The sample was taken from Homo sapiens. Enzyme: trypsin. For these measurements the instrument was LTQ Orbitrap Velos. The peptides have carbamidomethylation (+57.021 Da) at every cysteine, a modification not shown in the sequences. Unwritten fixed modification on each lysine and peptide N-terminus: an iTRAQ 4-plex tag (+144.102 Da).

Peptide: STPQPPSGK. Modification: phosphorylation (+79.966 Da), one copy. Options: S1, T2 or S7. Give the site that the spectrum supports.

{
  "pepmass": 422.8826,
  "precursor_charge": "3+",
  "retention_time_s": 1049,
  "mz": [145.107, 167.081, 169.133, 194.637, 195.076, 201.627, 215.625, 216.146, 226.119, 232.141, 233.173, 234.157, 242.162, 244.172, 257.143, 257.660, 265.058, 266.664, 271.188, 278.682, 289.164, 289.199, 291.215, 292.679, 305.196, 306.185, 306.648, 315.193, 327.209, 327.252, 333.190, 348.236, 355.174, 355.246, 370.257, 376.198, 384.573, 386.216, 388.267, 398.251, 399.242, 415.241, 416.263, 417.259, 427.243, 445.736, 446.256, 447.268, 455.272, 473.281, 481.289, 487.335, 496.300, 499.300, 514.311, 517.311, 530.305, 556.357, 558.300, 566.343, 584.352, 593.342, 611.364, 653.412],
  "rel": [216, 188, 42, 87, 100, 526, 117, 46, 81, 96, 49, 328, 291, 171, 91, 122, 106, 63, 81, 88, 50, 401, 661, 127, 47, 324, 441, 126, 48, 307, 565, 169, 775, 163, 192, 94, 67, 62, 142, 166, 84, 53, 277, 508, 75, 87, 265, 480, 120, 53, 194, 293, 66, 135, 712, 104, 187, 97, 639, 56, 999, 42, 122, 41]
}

It is S7, and not T2, that fits b2 at 333.190, y5++ at 355.174 and b4 at 558.300. The ions b2 at 333.190, y5++ at 355.174 and b4 at 558.300 fit S7 and not S1. The modification resides on S7; written in full, STPQPPS[Phospho]GK.

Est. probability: 99%
Fragment matches:
m/z 145.107: cleaved tag
m/z 232.141: b1
m/z 257.660: y4-H3PO4++
m/z 291.215: y1
m/z 305.196: a2
m/z 306.185: y5-H3PO4++
m/z 306.648: y4++
m/z 333.190: b2
m/z 348.236: y2
m/z 355.174: y5++
m/z 417.259: y3-H3PO4
m/z 514.311: y4-H3PO4
m/z 530.305: a4
m/z 558.300: b4
m/z 611.364: y5-H3PO4